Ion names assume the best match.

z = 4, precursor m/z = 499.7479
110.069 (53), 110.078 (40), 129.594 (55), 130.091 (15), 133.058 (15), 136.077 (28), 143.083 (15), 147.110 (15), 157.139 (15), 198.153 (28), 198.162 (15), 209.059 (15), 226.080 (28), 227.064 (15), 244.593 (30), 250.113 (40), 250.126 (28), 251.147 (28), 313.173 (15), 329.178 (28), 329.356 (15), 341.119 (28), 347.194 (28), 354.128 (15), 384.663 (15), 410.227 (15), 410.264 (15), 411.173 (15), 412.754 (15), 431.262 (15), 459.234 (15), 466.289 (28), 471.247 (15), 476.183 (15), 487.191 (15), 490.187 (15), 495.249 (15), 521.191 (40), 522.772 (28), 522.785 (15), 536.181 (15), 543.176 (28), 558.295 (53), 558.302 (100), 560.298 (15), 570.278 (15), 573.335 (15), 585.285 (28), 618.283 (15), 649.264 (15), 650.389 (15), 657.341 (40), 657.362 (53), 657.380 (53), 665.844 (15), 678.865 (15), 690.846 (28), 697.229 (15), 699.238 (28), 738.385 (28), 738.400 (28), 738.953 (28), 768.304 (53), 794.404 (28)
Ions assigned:
ion	m/z
y1 +K	147.11
y3 +AE	347.19
y5 +NV	560.30
y6 +P	657.36
y6²⁺	329.18
y7 +H	794.40
y9²⁺ +IH	522.79
y10²⁺ +A	558.30
y11³⁺ +I	410.23
y13²⁺ +GA	678.87
b4	543.18
b6 +PG	697.23
b7 +A	768.30
prec-H2O⁴⁺	495.25
AIHH internal	459.23
immonium H	110.07
immonium Y	136.08
Proposed peptides:
1. DQNYPGAIAIHHPNVAEK and a sodium ion in place of a proton (+21.982 Da), position not fixed by the fragments - probable, 90%
Organism: Achromobacter lyticus

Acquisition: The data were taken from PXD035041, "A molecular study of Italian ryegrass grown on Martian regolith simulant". Taxonomy: Lolium multiflorum. The digest was prepared with trypsin. The mass spectrometer used for acquisition was TripleTOF 6600.